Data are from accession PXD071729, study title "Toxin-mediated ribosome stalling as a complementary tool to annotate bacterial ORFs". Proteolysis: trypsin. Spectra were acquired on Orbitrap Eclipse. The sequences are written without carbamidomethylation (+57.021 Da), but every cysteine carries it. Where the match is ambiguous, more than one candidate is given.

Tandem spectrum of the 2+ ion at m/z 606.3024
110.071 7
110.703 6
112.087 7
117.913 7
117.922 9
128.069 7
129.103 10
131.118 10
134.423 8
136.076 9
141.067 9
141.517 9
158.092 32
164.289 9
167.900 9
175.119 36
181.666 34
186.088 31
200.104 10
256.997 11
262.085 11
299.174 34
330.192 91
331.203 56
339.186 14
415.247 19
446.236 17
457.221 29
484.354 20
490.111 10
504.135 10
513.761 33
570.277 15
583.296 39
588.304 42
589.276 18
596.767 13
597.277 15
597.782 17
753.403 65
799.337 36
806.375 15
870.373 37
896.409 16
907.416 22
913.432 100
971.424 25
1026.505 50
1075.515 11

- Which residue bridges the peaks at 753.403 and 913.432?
  A gap of 160.029 fits cysteine (C) with carbamidomethylation, residue mass 160.031.

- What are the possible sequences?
  NALCGIHDGVR
Conf.: 0.99

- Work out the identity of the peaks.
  {"175.119": "y1", "446.236": "y4", "583.296": "y5", "753.403": "y7", "913.432": "y8", "457.221": "y8++", "513.761": "y9++", "186.088": "b2", "299.174": "b3", "896.409": "y8-NH3", "158.092": "a2", "110.071": "imm(H)", "112.087": "imm(R-NH3)"}

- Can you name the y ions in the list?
  y1, y4, y5, y7, y8 and y9.